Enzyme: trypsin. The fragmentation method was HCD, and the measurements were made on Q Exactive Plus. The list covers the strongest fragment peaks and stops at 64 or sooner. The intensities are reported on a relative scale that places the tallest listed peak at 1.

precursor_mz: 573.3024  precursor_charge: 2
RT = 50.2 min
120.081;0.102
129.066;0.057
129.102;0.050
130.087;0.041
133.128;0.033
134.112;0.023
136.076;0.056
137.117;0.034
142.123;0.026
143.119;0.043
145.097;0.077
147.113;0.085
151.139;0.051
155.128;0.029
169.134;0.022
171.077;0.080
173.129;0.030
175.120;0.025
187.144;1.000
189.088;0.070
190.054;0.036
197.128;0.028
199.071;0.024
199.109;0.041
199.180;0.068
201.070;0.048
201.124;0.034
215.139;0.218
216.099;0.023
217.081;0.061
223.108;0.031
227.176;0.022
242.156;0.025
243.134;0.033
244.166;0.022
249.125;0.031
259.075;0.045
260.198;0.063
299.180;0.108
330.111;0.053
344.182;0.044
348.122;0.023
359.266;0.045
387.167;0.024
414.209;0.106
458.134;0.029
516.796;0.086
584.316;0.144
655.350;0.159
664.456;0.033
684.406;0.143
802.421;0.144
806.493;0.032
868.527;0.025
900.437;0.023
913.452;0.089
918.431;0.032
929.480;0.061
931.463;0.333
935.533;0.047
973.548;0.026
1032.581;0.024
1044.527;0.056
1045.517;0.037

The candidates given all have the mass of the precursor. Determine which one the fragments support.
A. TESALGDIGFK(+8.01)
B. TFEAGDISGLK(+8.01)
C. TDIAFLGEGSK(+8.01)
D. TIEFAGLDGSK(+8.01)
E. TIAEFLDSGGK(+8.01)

Answer: D
Ion types: b and y; matched: 2 for A, 3 for B, 5 for C, 10 for D and 5 for E.

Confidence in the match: 0.99
Peak labels: immonium F = 120.081, int AG = 129.066, y1-18 = 137.117, y1 = 155.128, a2 = 187.144, b2-18 = 197.128, b2 = 215.139, y2 = 242.156, int IE = 243.134, y3 = 299.180, b3 = 344.182, y4 = 414.209, y6 = 584.316, y7 = 655.350, y8 = 802.421, y9-18 = 913.452, y9 = 931.463